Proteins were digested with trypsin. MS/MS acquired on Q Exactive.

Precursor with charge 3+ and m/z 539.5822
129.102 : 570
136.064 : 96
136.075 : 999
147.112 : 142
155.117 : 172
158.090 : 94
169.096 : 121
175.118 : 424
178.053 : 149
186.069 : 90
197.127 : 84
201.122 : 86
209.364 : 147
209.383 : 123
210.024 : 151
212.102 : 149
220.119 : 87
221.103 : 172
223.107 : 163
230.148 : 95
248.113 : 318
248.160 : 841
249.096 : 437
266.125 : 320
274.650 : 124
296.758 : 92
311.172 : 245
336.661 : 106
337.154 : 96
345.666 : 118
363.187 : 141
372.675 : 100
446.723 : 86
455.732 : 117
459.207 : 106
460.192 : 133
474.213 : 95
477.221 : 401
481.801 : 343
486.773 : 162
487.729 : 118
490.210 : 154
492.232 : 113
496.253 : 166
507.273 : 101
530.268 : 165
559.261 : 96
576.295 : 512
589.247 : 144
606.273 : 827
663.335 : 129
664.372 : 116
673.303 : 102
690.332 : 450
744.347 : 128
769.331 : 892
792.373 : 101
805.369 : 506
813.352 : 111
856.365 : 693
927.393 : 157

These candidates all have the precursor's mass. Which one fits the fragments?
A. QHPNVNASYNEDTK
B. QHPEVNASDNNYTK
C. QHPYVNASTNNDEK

QHPNVNASYNEDTK, choice A.

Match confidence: 0.99
What each peak is:
ion	m/z
y(1)-H2O	129.102
immonium Y	136.075
y(1)	147.112
PN internal	212.102
y(2)-H2O	230.148
b(2)-H2O	248.113
y(2)	248.160
b(2)-NH3	249.096
b(2)	266.125
PNV internal	311.172
b(6)-H2O++	336.661
b(6)-NH3++	337.154
b(6)++	345.666
y(3)	363.187
b(7)-NH3++	372.675
b(4)-H2O	459.207
b(4)-NH3	460.192
y(4)-H2O	474.213
b(4)	477.221
y(4)	492.232
PNVNA internal	496.253
b(5)-NH3	559.261
b(5)	576.295
y(5)-NH3	589.247
y(5)	606.273
b(6)-NH3	673.303
b(6)	690.332
b(7)-NH3	744.347
y(6)	769.331
y(7)	856.365
y(8)	927.393